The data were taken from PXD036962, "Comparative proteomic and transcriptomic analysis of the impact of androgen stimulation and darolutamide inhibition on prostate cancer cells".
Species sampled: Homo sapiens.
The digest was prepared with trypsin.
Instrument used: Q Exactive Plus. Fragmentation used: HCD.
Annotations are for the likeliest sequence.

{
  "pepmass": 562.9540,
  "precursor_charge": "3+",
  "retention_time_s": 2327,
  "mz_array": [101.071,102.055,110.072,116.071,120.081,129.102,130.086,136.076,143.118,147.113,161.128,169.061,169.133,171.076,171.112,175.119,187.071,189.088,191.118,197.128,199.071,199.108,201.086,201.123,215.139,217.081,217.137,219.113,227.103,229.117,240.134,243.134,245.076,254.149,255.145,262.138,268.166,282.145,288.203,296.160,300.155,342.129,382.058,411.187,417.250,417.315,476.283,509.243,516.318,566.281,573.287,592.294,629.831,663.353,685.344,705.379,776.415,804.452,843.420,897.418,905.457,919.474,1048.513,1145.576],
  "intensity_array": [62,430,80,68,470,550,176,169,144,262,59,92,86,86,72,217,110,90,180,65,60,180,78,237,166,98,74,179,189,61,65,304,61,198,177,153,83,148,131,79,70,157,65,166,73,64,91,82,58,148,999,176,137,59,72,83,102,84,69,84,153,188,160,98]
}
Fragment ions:
147.113 y1 +K
417.315 y3 +KK[+14.0157]
804.452 y6 +EEE
919.474 y7 +D
1048.513 y8 +E
1145.576 y9 +P
573.287 y9(2+)
629.831 y10(2+) +L
187.071 b2 +EG
300.155 b3 +L
129.102 y1-H2O
130.086 y1-NH3
685.344 y11-H2O(2+)
169.061 b2-H2O
282.145 b3-H2O
411.187 b4-H2O
102.055 a1
342.129 internal PED
Shortlist:
- EGLELPEDEEEKK[+14.0157]K, 45%
- EGLELPEDEEEK[+14.0157]KK, 45%
The peaks do not settle the modification site.